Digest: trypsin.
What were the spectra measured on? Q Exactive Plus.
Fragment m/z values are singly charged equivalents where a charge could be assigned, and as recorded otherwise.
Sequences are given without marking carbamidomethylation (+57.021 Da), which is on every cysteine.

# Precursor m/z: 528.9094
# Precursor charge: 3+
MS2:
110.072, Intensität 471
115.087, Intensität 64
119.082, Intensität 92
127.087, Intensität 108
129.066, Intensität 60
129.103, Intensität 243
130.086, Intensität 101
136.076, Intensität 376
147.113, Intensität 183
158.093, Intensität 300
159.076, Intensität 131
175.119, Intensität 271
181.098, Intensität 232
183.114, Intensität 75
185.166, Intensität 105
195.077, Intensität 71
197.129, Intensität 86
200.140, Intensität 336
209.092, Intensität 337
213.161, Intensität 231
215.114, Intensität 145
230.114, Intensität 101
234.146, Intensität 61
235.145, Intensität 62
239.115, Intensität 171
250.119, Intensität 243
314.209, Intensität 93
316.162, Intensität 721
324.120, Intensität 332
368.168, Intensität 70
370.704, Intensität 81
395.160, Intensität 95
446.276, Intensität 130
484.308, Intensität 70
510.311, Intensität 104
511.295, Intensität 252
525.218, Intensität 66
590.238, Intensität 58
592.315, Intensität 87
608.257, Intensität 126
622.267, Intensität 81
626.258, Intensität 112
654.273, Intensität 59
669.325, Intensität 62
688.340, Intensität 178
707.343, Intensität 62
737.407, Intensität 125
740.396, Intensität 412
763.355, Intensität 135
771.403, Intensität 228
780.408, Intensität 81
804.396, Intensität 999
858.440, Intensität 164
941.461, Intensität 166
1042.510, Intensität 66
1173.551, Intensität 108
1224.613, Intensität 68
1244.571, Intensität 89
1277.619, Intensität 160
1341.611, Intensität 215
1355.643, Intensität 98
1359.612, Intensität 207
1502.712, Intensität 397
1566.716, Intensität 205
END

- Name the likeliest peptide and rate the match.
  QPDAMTHPDGM(ox)QIK
Posterior probability: 0.99
Competing matches: none

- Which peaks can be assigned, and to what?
  110.072 immonium H
129.103 y1-H2O
130.086 y1-NH3
147.113 y1
209.092 b2-NH3
324.120 b3-NH3
395.160 b4-NH3
525.218 b5-H2O
590.238 b11-H2O++
592.315 y5
626.258 b6-H2O
654.273 b12-H2O++
707.343 y6
740.396 y7-CH4SO
804.396 y7
941.461 y8
1042.510 y9
1173.551 y10
1244.571 y11
1341.611 y12-H2O
1359.612 y12

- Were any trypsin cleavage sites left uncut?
  None present.

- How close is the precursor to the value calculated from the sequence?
  Theory gives m/z 528.9097; the error is then -0.5 ppm.

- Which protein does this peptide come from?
  Catabolite activator protein (crp, A0A094XFJ0), residues 154 to 167.

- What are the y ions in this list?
  y1, y5, y6, y7, y8, y9, y10, y11 and y12.